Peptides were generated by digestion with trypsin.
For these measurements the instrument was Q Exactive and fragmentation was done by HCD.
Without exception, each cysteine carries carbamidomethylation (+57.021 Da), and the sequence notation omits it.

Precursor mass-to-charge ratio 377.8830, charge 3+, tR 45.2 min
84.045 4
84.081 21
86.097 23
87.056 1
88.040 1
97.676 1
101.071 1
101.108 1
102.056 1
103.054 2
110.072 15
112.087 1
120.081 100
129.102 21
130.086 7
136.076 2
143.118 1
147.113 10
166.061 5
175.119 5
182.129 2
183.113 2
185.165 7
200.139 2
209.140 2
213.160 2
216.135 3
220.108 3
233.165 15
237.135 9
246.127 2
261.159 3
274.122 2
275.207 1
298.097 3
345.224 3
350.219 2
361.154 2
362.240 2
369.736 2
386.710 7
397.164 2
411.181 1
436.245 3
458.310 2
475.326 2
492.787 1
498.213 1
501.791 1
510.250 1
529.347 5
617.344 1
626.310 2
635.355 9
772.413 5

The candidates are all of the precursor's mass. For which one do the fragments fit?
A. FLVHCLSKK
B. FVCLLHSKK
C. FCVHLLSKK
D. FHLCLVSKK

Pick A, FLVHCLSKK. Looking at matched b and y ions, we get 10 for A, 4 for B, 5 for C and 4 for D.

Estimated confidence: 0.99
Assignments: 147.113 = y1, 275.207 = y2, 362.240 = y3, 475.326 = y4, 635.355 = y5, 772.413 = y6, 386.710 = y6++, 436.245 = y7++, 492.787 = y8++, 261.159 = b2, 129.102 = y1-H2O, 130.086 = y1-NH3, 617.344 = y5-H2O, 233.165 = a2, 185.165 = LV-CO internal, 209.140 = VH-CO internal, 213.160 = LV internal, 216.135 = SK internal, 237.135 = VH internal, 246.127 = CL-CO internal, 274.122 = CL internal, 298.097 = HC internal, 350.219 = LVH internal, 361.154 = CLS internal, 397.164 = VHC internal, 411.181 = HCL internal, 498.213 = HCLS internal, 510.250 = LVHC internal, 84.081 = imm(K-NH3), 86.097 = imm(L/I), 101.108 = imm(K), 110.072 = imm(H), 120.081 = imm(F)